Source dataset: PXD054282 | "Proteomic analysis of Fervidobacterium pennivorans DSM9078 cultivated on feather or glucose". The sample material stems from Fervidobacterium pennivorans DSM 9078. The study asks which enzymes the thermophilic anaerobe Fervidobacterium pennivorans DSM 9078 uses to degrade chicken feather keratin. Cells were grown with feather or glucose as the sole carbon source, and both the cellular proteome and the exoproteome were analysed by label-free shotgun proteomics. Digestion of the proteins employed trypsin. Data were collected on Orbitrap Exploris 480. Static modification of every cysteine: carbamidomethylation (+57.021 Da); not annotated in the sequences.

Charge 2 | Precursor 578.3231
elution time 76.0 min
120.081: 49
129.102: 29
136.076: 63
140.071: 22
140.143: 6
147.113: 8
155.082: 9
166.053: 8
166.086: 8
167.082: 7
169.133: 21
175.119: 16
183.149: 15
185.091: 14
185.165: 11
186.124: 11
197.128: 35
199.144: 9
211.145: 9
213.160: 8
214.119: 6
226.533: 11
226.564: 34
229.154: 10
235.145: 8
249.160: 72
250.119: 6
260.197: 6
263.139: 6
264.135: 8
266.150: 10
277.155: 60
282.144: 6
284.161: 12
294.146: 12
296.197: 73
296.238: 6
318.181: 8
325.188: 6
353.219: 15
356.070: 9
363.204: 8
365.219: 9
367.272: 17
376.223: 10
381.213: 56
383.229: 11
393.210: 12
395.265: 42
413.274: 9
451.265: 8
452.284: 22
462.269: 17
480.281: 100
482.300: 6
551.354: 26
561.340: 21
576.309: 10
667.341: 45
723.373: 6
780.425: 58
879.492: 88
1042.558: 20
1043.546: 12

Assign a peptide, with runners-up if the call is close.
IYVISEYLR
Match confidence: 99%

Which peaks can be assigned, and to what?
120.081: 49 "?"
129.102: 29 "?"
136.076: 63 "Y immonium"
140.071: 22 "?"
140.143: 6 "?"
147.113: 8 "?"
155.082: 9 "?"
166.053: 8 "?"
166.086: 8 "?"
167.082: 7 "?"
169.133: 21 "?"
175.119: 16 "y1"
183.149: 15 "?"
185.091: 14 "?"
185.165: 11 "?"
186.124: 11 "?"
197.128: 35 "?"
199.144: 9 "?"
211.145: 9 "?"
213.160: 8 "?"
214.119: 6 "?"
226.533: 11 "?"
226.564: 34 "?"
229.154: 10 "?"
235.145: 8 "?"
249.160: 72 "a2"
250.119: 6 "?"
260.197: 6 "?"
263.139: 6 "?"
264.135: 8 "?"
266.150: 10 "?"
277.155: 60 "b2"
282.144: 6 "y4-NH3(2+)"
284.161: 12 "?"
294.146: 12 "?"
296.197: 73 "?"
296.238: 6 "?"
318.181: 8 "?"
325.188: 6 "?"
353.219: 15 "?"
356.070: 9 "?"
363.204: 8 "?"
365.219: 9 "?"
367.272: 17 "?"
376.223: 10 "b3"
381.213: 56 "?"
383.229: 11 "?"
393.210: 12 "?"
395.265: 42 "?"
413.274: 9 "?"
451.265: 8 "y3"
452.284: 22 "?"
462.269: 17 "?"
480.281: 100 "?"
482.300: 6 "?"
551.354: 26 "?"
561.340: 21 "?"
576.309: 10 "?"
667.341: 45 "y5"
723.373: 6 "?"
780.425: 58 "y6"
879.492: 88 "y7"
1042.558: 20 "y8"
1043.546: 12 "?"

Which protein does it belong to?
Apolipoprotein N-acyltransferase (lnt, H9UA45), residues 128 to 136.